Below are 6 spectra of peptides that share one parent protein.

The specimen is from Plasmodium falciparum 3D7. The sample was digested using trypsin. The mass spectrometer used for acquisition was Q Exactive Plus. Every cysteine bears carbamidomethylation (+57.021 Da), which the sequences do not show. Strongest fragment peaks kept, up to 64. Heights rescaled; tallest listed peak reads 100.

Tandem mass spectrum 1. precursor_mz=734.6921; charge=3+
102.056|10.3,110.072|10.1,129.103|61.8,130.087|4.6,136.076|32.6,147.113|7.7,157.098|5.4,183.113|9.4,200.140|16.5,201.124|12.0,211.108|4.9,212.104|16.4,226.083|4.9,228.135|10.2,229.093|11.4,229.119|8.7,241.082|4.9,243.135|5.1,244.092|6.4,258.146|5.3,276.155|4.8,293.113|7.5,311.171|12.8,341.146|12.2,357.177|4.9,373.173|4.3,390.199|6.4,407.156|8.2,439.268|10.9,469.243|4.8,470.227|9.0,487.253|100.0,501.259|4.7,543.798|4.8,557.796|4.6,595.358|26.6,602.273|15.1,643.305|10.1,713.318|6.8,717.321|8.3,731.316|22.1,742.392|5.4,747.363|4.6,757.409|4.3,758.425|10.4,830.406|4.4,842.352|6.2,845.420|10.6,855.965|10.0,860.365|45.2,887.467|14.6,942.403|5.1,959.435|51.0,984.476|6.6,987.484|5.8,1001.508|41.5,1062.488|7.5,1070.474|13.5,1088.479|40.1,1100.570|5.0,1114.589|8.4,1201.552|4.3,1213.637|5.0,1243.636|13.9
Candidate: GVKPNVYENIEVEEDPNEK
Confidence: 99%
Next best: nothing close
Fragment ions:
102.056|10.3 "immonium E",110.072|10.1 "unassigned",129.103|61.8 "a2",130.087|4.6 "y1-NH3",136.076|32.6 "immonium Y",147.113|7.7 "y1",157.098|5.4 "b2",183.113|9.4 "b4-NH3 2+",200.140|16.5 "internal NI-CO",201.124|12.0 "internal EV-CO",211.108|4.9 "internal EV-H2O",212.104|16.4 "internal PN",226.083|4.9 "internal EN-H2O",228.135|10.2 "internal NI",229.093|11.4 "unassigned",229.119|8.7 "internal EV",241.082|4.9 "unassigned",243.135|5.1 "internal IE",244.092|6.4 "internal EN",258.146|5.3 "y2-H2O",276.155|4.8 "y2",293.113|7.5 "internal YE",311.171|12.8 "internal PNV",341.146|12.2 "internal PNE",357.177|4.9 "internal ENI",373.173|4.3 "y3-NH3",390.199|6.4 "y3",407.156|8.2 "internal YEN",439.268|10.9 "internal VKPN",469.243|4.8 "y4-H2O",470.227|9.0 "y4-NH3",487.253|100.0 "y4",501.259|4.7 "b9 2+",543.798|4.8 "unassigned",557.796|4.6 "b10 2+",595.358|26.6 "b6",602.273|15.1 "unassigned",643.305|10.1 "unassigned",713.318|6.8 "y6-H2O",717.321|8.3 "internal PNVYEN",731.316|22.1 "y6",742.392|5.4 "unassigned",747.363|4.6 "unassigned",757.409|4.3 "unassigned",758.425|10.4 "b7",830.406|4.4 "unassigned",842.352|6.2 "y7-H2O",845.420|10.6 "unassigned",855.965|10.0 "unassigned",860.365|45.2 "y7",887.467|14.6 "b8",942.403|5.1 "y8-NH3",959.435|51.0 "y8",984.476|6.6 "b9-NH3",987.484|5.8 "unassigned",1001.508|41.5 "b9",1062.488|7.5 "unassigned",1070.474|13.5 "y9-H2O",1088.479|40.1 "y9",1100.570|5.0 "unassigned",1114.589|8.4 "b10",1201.552|4.3 "y10",1213.637|5.0 "unassigned",1243.636|13.9 "b11"

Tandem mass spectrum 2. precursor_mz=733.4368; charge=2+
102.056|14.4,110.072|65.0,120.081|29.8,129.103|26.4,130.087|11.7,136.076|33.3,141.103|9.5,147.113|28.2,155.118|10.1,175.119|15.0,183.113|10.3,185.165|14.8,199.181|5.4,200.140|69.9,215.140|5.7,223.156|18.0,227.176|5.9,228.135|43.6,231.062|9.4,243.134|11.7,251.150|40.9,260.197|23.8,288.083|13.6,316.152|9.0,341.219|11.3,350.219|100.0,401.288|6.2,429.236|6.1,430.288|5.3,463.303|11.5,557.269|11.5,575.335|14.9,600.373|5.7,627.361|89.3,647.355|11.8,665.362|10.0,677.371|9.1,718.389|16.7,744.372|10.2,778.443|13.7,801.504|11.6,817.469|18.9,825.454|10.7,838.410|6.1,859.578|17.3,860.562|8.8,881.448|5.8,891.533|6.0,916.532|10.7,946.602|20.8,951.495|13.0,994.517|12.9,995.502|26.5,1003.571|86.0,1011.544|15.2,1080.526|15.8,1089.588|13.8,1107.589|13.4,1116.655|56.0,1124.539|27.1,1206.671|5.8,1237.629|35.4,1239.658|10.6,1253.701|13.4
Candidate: VLHLSDIISEVLK
Confidence: 99%
Next best: nothing close
Fragment ions:
102.056|14.4 "immonium E",110.072|65.0 "immonium H",120.081|29.8 "unassigned",129.103|26.4 "y1-H2O",130.087|11.7 "y1-NH3",136.076|33.3 "unassigned",141.103|9.5 "unassigned",147.113|28.2 "y1",155.118|10.1 "unassigned",175.119|15.0 "unassigned",183.113|10.3 "unassigned",185.165|14.8 "a2",199.181|5.4 "internal II-CO",200.140|69.9 "unassigned",215.140|5.7 "unassigned",223.156|18.0 "internal LH-CO",227.176|5.9 "internal II",228.135|43.6 "unassigned",231.062|9.4 "unassigned",243.134|11.7 "unassigned",251.150|40.9 "internal LH",260.197|23.8 "y2",288.083|13.6 "unassigned",316.152|9.0 "internal LSD",341.219|11.3 "unassigned",350.219|100.0 "b3",401.288|6.2 "unassigned",429.236|6.1 "internal LSDI",430.288|5.3 "unassigned",463.303|11.5 "b4",557.269|11.5 "unassigned",575.335|14.9 "y5",600.373|5.7 "unassigned",627.361|89.3 "y11 2+",647.355|11.8 "b6-H2O",665.362|10.0 "b6",677.371|9.1 "unassigned",718.389|16.7 "unassigned",744.372|10.2 "unassigned",778.443|13.7 "b7",801.504|11.6 "y7",817.469|18.9 "unassigned",825.454|10.7 "unassigned",838.410|6.1 "unassigned",859.578|17.3 "unassigned",860.562|8.8 "unassigned",881.448|5.8 "unassigned",891.533|6.0 "b8",916.532|10.7 "y8",946.602|20.8 "unassigned",951.495|13.0 "unassigned",994.517|12.9 "unassigned",995.502|26.5 "unassigned",1003.571|86.0 "y9",1011.544|15.2 "unassigned",1080.526|15.8 "unassigned",1089.588|13.8 "b10-H2O",1107.589|13.4 "b10",1116.655|56.0 "y10",1124.539|27.1 "unassigned",1206.671|5.8 "b11",1237.629|35.4 "unassigned",1239.658|10.6 "unassigned",1253.701|13.4 "y11"

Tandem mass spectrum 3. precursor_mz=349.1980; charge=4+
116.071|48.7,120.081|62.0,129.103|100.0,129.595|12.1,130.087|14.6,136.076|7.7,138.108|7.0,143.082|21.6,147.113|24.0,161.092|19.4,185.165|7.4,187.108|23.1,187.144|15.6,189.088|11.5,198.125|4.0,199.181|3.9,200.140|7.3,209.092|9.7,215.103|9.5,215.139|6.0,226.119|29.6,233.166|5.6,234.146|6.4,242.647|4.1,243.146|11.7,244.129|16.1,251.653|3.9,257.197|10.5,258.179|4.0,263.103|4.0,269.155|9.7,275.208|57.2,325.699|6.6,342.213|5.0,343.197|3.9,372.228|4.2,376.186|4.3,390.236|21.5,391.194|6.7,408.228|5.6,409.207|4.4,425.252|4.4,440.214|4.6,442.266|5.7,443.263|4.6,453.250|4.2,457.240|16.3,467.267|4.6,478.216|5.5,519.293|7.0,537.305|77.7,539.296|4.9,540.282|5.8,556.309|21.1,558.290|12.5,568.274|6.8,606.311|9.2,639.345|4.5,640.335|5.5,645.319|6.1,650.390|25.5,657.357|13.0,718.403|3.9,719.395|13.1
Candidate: STNKVDVIFDKK
Confidence: 99%
Next best: nothing close
Fragment ions:
116.071|48.7 "unassigned",120.081|62.0 "immonium F",129.103|100.0 "y1-H2O",129.595|12.1 "y2-NH3 2+",130.087|14.6 "y1-NH3",136.076|7.7 "unassigned",138.108|7.0 "y2 2+",143.082|21.6 "unassigned",147.113|24.0 "y1",161.092|19.4 "a2",185.165|7.4 "unassigned",187.108|23.1 "y3-NH3 2+",187.144|15.6 "unassigned",189.088|11.5 "b2",198.125|4.0 "unassigned",199.181|3.9 "unassigned",200.140|7.3 "unassigned",209.092|9.7 "unassigned",215.103|9.5 "internal VD",215.139|6.0 "unassigned",226.119|29.6 "unassigned",233.166|5.6 "unassigned",234.146|6.4 "unassigned",242.647|4.1 "unassigned",243.146|11.7 "internal NK",244.129|16.1 "internal DK",251.653|3.9 "unassigned",257.197|10.5 "y2-H2O",258.179|4.0 "y2-NH3",263.103|4.0 "internal FD",269.155|9.7 "y4 2+",275.208|57.2 "y2",325.699|6.6 "y5 2+",342.213|5.0 "internal NKV",343.197|3.9 "internal KVD",372.228|4.2 "y3-H2O",376.186|4.3 "internal IFD",390.236|21.5 "y3",391.194|6.7 "unassigned",408.228|5.6 "unassigned",409.207|4.4 "unassigned",425.252|4.4 "unassigned",440.214|4.6 "unassigned",442.266|5.7 "internal KVDV",443.263|4.6 "internal TNKV",453.250|4.2 "unassigned",457.240|16.3 "internal NKVD",467.267|4.6 "unassigned",478.216|5.5 "unassigned",519.293|7.0 "y4-H2O",537.305|77.7 "y4",539.296|4.9 "unassigned",540.282|5.8 "unassigned",556.309|21.1 "unassigned",558.290|12.5 "unassigned",568.274|6.8 "unassigned",606.311|9.2 "unassigned",639.345|4.5 "unassigned",640.335|5.5 "unassigned",645.319|6.1 "b6",650.390|25.5 "y5",657.357|13.0 "unassigned",718.403|3.9 "unassigned",719.395|13.1 "unassigned"

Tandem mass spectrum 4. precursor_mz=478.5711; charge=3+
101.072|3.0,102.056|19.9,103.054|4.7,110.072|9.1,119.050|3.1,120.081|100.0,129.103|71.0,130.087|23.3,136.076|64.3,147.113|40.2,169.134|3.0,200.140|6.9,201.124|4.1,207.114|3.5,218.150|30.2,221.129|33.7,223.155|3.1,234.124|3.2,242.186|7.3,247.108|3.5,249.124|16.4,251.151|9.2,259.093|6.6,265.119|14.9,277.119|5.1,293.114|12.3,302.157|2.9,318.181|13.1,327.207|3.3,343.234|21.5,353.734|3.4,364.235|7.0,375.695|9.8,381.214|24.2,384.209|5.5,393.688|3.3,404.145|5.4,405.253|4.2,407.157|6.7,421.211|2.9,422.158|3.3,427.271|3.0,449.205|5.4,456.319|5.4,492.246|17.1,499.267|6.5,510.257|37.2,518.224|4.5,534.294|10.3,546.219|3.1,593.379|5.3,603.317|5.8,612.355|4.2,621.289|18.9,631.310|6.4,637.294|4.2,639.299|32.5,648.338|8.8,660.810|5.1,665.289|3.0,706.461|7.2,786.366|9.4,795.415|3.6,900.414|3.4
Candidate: LKYENFEEYAK
Confidence: 99%
Next best: nothing close
Fragment ions:
101.072|3.0 "unassigned",102.056|19.9 "immonium E",103.054|4.7 "unassigned",110.072|9.1 "unassigned",119.050|3.1 "unassigned",120.081|100.0 "immonium F",129.103|71.0 "y1-H2O",130.087|23.3 "y1-NH3",136.076|64.3 "immonium Y",147.113|40.2 "y1",169.134|3.0 "unassigned",200.140|6.9 "y2-H2O",201.124|4.1 "y2-NH3",207.114|3.5 "unassigned",218.150|30.2 "y2",221.129|33.7 "unassigned",223.155|3.1 "unassigned",234.124|3.2 "unassigned",242.186|7.3 "b2",247.108|3.5 "unassigned",249.124|16.4 "internal FE-CO",251.151|9.2 "unassigned",259.093|6.6 "internal EE",265.119|14.9 "internal YE-CO",277.119|5.1 "internal FE",293.114|12.3 "internal YE",302.157|2.9 "unassigned",318.181|13.1 "unassigned",327.207|3.3 "unassigned",343.234|21.5 "unassigned",353.734|3.4 "unassigned",364.235|7.0 "unassigned",375.695|9.8 "unassigned",381.214|24.2 "y3",384.209|5.5 "unassigned",393.688|3.3 "y6 2+",404.145|5.4 "internal EEY-H2O",405.253|4.2 "b3",407.157|6.7 "internal YEN",421.211|2.9 "internal KYE",422.158|3.3 "internal EEY",427.271|3.0 "unassigned",449.205|5.4 "unassigned",456.319|5.4 "unassigned",492.246|17.1 "y4-H2O",499.267|6.5 "unassigned",510.257|37.2 "y4",518.224|4.5 "unassigned",534.294|10.3 "b4",546.219|3.1 "unassigned",593.379|5.3 "unassigned",603.317|5.8 "unassigned",612.355|4.2 "unassigned",621.289|18.9 "y5-H2O",631.310|6.4 "b5-NH3",637.294|4.2 "unassigned",639.299|32.5 "y5",648.338|8.8 "b5",660.810|5.1 "y10 2+",665.289|3.0 "unassigned",706.461|7.2 "unassigned",786.366|9.4 "y6",795.415|3.6 "unassigned",900.414|3.4 "y7"

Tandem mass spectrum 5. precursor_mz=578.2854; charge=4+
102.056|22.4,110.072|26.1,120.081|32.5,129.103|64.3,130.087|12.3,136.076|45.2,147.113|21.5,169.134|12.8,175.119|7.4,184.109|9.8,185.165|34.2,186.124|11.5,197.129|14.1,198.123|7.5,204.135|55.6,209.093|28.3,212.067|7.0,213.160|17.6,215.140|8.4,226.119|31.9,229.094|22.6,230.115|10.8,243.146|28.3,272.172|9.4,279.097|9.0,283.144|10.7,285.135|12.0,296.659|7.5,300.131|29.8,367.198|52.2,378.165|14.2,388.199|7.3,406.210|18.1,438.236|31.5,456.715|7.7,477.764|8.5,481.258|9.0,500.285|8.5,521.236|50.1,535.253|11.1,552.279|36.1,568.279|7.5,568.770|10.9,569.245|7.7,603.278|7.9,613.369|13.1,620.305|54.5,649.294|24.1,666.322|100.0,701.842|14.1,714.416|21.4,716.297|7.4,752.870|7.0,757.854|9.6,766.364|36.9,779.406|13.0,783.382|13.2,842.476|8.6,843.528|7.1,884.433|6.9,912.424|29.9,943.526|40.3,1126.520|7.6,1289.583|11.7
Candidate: NKYDVPVFHSTNELNNAYGK
Confidence: 99%
Next best: nothing close
Fragment ions:
102.056|22.4 "immonium E",110.072|26.1 "immonium H",120.081|32.5 "immonium F",129.103|64.3 "y1-H2O",130.087|12.3 "y1-NH3",136.076|45.2 "immonium Y",147.113|21.5 "y1",169.134|12.8 "internal VP-CO",175.119|7.4 "unassigned",184.109|9.8 "unassigned",185.165|34.2 "unassigned",186.124|11.5 "y2-H2O",197.129|14.1 "internal VP",198.123|7.5 "unassigned",204.135|55.6 "y2",209.093|28.3 "unassigned",212.067|7.0 "unassigned",213.160|17.6 "unassigned",215.140|8.4 "unassigned",226.119|31.9 "b2-NH3",229.094|22.6 "internal NN",230.115|10.8 "unassigned",243.146|28.3 "b2",272.172|9.4 "unassigned",279.097|9.0 "internal YD",283.144|10.7 "unassigned",285.135|12.0 "internal FH",296.659|7.5 "unassigned",300.131|29.8 "internal NNA",367.198|52.2 "y3",378.165|14.2 "internal YDV",388.199|7.3 "b3-H2O",406.210|18.1 "b3",438.236|31.5 "y4",456.715|7.7 "unassigned",477.764|8.5 "unassigned",481.258|9.0 "internal PVFH",500.285|8.5 "unassigned",521.236|50.1 "b4",535.253|11.1 "y5-NH3",552.279|36.1 "y5",568.279|7.5 "unassigned",568.770|10.9 "unassigned",569.245|7.7 "unassigned",603.278|7.9 "b5-NH3",613.369|13.1 "unassigned",620.305|54.5 "b5",649.294|24.1 "y6-NH3",666.322|100.0 "y6",701.842|14.1 "b12 2+",714.416|21.4 "unassigned",716.297|7.4 "unassigned",752.870|7.0 "unassigned",757.854|9.6 "b13-NH3 2+",766.364|36.9 "b13 2+",779.406|13.0 "y7",783.382|13.2 "unassigned",842.476|8.6 "unassigned",843.528|7.1 "unassigned",884.433|6.9 "unassigned",912.424|29.9 "unassigned",943.526|40.3 "unassigned",1126.520|7.6 "unassigned",1289.583|11.7 "unassigned"

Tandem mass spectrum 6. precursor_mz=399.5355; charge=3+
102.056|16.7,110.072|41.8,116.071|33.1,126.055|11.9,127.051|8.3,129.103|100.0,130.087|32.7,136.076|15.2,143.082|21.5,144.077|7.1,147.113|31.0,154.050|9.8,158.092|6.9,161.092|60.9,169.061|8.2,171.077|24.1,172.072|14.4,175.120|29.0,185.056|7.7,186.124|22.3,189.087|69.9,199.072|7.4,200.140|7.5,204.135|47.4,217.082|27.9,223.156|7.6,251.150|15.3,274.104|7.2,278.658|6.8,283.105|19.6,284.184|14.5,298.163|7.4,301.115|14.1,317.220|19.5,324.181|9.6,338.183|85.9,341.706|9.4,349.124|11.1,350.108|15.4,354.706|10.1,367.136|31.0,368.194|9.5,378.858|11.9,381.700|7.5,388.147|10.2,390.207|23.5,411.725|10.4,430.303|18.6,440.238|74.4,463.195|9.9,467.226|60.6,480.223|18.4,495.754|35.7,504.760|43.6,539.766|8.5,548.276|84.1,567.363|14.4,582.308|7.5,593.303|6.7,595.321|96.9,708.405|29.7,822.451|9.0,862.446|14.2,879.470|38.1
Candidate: TSEGNIKEYR
Confidence: 99%
Next best: nothing close
Fragment ions:
102.056|16.7 "immonium E",110.072|41.8 "unassigned",116.071|33.1 "unassigned",126.055|11.9 "unassigned",127.051|8.3 "unassigned",129.103|100.0 "unassigned",130.087|32.7 "unassigned",136.076|15.2 "immonium Y",143.082|21.5 "unassigned",144.077|7.1 "internal GN-CO",147.113|31.0 "unassigned",154.050|9.8 "unassigned",158.092|6.9 "y1-NH3",161.092|60.9 "a2",169.061|8.2 "unassigned",171.077|24.1 "b2-H2O",172.072|14.4 "internal GN",175.120|29.0 "y1",185.056|7.7 "unassigned",186.124|22.3 "unassigned",189.087|69.9 "b2",199.072|7.4 "internal SE-H2O",200.140|7.5 "unassigned",204.135|47.4 "unassigned",217.082|27.9 "internal SE",223.156|7.6 "unassigned",251.150|15.3 "unassigned",274.104|7.2 "internal SEG",278.658|6.8 "unassigned",283.105|19.6 "internal EGN-H2O",284.184|14.5 "unassigned",298.163|7.4 "y4 2+",301.115|14.1 "internal EGN",317.220|19.5 "unassigned",324.181|9.6 "unassigned",338.183|85.9 "y2",341.706|9.4 "unassigned",349.124|11.1 "unassigned",350.108|15.4 "unassigned",354.706|10.1 "y5 2+",367.136|31.0 "unassigned",368.194|9.5 "unassigned",378.858|11.9 "unassigned",381.700|7.5 "unassigned",388.147|10.2 "internal SEGN",390.207|23.5 "unassigned",411.725|10.4 "y6 2+",430.303|18.6 "unassigned",440.238|74.4 "y7 2+",463.195|9.9 "unassigned",467.226|60.6 "y3",480.223|18.4 "unassigned",495.754|35.7 "y8-H2O 2+",504.760|43.6 "y8 2+",539.766|8.5 "y9-NH3 2+",548.276|84.1 "y9 2+",567.363|14.4 "unassigned",582.308|7.5 "unassigned",593.303|6.7 "unassigned",595.321|96.9 "y4",708.405|29.7 "y5",822.451|9.0 "y6",862.446|14.2 "y7-NH3",879.470|38.1 "y7"

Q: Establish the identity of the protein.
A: Plasmodium RESA N-terminal domain-containing protein (PF3D7_1102500, Q8IIX5).

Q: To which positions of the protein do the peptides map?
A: VLHLSDIISEVLK (101-113), STNKVDVIFDKK (124-135), GVKPNVYENIEVEEDPNEK (136-154), LKYENFEEYAK (228-238), NKYDVPVFHSTNELNNAYGK (488-507), TSEGNIKEYR (529-538).

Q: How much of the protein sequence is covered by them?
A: In residues: 85 of 624, or 14%.